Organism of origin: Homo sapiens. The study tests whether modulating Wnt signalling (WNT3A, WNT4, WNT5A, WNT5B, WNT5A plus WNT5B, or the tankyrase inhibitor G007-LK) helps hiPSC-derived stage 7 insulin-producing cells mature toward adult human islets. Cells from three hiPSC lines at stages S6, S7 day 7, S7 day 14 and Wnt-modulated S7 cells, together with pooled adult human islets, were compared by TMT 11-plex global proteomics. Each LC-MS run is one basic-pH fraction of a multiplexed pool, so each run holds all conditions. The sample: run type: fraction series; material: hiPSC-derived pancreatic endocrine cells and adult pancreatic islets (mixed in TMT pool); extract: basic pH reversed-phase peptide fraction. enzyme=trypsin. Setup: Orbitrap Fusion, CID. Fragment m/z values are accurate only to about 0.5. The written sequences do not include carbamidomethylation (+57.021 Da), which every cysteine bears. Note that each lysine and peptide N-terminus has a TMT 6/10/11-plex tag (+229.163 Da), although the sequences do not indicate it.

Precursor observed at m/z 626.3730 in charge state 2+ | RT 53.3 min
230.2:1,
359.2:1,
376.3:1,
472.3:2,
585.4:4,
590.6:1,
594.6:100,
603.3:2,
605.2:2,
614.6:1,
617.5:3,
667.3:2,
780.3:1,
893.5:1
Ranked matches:
#1 ELIGSM[+15.9949]K (90%)
Molecular formula: C49[13C]8H100N10[15N]2O16S; Calculated monoisotopic mass: 1250.7310 Da; Precursor mass error: +0.4 ppm; Bond coverage: 3 of 6; Protein: U3 small nucleolar RNA-associated protein 18 homolog (UTP18, Q9Y5J1); Protein's organism: Homo sapiens; Neutral mass: 1250.731 Da; Stretches of unproven order: E1-L2, G4-M6
Ions assigned: y1 = 376.3 | b2 = 472.3 | b3 = 585.4 | precursor-H2O++ = 617.5 | y4 = 667.3